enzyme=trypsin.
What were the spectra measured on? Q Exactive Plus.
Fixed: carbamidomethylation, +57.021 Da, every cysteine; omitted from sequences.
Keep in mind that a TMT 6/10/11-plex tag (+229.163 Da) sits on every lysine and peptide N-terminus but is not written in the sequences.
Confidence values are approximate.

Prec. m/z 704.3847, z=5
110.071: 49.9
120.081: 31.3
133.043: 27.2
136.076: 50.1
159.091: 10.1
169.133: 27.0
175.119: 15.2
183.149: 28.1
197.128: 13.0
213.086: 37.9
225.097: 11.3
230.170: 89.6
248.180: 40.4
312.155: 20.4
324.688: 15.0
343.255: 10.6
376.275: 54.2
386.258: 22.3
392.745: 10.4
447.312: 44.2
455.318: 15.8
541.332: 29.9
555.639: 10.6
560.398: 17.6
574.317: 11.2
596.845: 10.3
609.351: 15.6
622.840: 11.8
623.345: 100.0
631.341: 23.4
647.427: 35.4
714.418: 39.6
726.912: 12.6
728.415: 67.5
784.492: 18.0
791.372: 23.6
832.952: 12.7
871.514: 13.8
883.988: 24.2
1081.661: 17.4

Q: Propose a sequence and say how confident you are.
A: LCAGCPKPIPVDSPDLEEPLSHSIAK, secure

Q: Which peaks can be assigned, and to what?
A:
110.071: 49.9 [immonium H]
120.081: 31.3 [?]
133.043: 27.2 [immonium C(cam)]
136.076: 50.1 [?]
159.091: 10.1 [?]
169.133: 27.0 [internal-PV-CO]
175.119: 15.2 [?]
183.149: 28.1 [?]
197.128: 13.0 [internal-PV]
213.086: 37.9 [internal-PD]
225.097: 11.3 [internal-SH]
230.170: 89.6 [tag ion]
248.180: 40.4 [?]
312.155: 20.4 [internal-PVD]
324.688: 15.0 [?]
343.255: 10.6 [b1]
376.275: 54.2 [y1]
386.258: 22.3 [?]
392.745: 10.4 [y5++]
447.312: 44.2 [y2]
455.318: 15.8 [internal-PK]
541.332: 29.9 [y8++]
555.639: 10.6 [y13+++]
560.398: 17.6 [y3]
574.317: 11.2 [b3]
596.845: 10.3 [y9-H2O++]
609.351: 15.6 [?]
622.840: 11.8 [?]
623.345: 100.0 [b7++]
631.341: 23.4 [b4]
647.427: 35.4 [y4]
714.418: 39.6 [?]
726.912: 12.6 [y11++]
728.415: 67.5 [b9++]
784.492: 18.0 [y5]
791.372: 23.6 [b5]
832.952: 12.7 [y13++]
871.514: 13.8 [y6]
883.988: 24.2 [b12++]
1081.661: 17.4 [y8]

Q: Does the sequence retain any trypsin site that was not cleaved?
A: It has none.

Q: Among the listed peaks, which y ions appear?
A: y1, y2, y3, y4, y5, y6, y8, y11 and y13.

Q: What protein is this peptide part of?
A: Kininogen-1 (KNG1, P01044), residues 262 to 287.

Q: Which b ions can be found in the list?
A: b1, b3, b4, b5, b7, b9 and b12.